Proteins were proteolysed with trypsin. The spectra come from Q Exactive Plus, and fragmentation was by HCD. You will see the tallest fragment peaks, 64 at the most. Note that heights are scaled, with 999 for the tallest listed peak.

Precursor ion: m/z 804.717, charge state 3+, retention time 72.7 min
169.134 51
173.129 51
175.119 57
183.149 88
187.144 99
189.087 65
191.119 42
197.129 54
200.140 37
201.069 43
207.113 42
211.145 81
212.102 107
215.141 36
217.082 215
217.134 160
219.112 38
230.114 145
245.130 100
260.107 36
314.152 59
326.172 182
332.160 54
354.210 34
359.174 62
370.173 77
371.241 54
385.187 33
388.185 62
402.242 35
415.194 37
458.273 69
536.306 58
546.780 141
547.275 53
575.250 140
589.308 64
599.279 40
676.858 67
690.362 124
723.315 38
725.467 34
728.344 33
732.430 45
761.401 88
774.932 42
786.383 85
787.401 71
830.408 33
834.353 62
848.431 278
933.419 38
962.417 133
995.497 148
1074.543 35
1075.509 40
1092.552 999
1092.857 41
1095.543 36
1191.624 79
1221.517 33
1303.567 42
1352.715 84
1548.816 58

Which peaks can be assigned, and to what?
1092.552 -> y10+; 848.431 -> y8+; 217.082 -> TD internal; 217.134 -> PF-CO internal; 995.497 -> y9+; 230.114 -> b2+; 546.780 -> y10++; 575.250 -> PNFTD internal; 962.417 -> b9+; 690.362 -> y6+; 212.102 -> b2-H2O+; 245.130 -> PF internal; 761.401 -> y7+; 1191.624 -> y11+; 370.173 -> b4-H2O+; 458.273 -> y4+; 189.087 -> TD-CO internal; 589.308 -> y5+; 359.174 -> PNF internal; 388.185 -> b4+; 314.152 -> PFS-H2O internal; 175.119 -> y1+; 197.129 -> VP internal; 332.160 -> PFS internal; 371.241 -> y3+; 169.134 -> VP-CO internal; 1303.567 -> b12-NH3+; 599.279 -> b6+; 260.107 -> MQ internal; 1074.543 -> y10-H2O+; 354.210 -> y3-NH3+; 728.344 -> b7-H2O+; 1221.517 -> b11+

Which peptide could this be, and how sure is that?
{"TQSAPNFTDMQVPFSATMSPVR": "very strong, 99%"}

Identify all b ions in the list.
b2, b4, b6, b9 and b11.

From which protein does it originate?
Isoform 4 of Oxysterol-binding protein-related protein 6 (OSBPL6, Q9BZF3-4), residues 288 to 309 (other genes whose proteins hold it: 1).

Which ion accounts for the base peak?
You are looking at y10+ at m/z 1092.552, which corresponds to the last 10 residues (PFSATMSPVR), charge 1+.